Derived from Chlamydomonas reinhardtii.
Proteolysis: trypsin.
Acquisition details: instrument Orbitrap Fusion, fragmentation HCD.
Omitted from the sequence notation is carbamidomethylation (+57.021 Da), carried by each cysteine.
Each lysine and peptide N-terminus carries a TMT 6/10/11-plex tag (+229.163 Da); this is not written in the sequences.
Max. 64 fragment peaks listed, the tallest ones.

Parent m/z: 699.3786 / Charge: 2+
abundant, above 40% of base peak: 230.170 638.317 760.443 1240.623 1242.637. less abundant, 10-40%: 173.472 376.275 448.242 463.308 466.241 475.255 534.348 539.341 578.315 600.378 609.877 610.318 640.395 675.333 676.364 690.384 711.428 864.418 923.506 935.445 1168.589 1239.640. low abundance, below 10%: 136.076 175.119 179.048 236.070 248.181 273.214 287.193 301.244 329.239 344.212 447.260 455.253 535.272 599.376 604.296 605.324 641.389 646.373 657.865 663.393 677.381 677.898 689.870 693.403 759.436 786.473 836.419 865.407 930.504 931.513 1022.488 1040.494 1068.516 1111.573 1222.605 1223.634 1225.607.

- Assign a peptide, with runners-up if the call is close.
  GGMYPEASK
How sure: near certain, 99%

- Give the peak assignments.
  - 760.44: y5
- 230.17: cleaved tag
- 638.32: b4
- 376.28: y1
- 475.26: b3
- 690.38: parent-18(2+)
- 923.51: y6
- 534.35: y3
- 864.42: b6
- 463.31: y2
- 935.45: b7
- 344.21: b2
- 1111.57: y8
- 447.26: a3
- 136.08: imm. Y
- 1022.49: b8
- 646.37: y4-17
- 287.19: b1
- 836.42: a6
- 663.39: y4

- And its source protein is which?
  Uncharacterized protein (CHLRE_07g342200v5, A8ITN7), residues 94 to 102.

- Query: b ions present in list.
  b1, b2, b3, b4, b6, b7 and b8.

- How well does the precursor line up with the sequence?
  Computed m/z 699.3786, giving 0.0 ppm error.

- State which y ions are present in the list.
  y1, y2, y3, y4, y5, y6 and y8.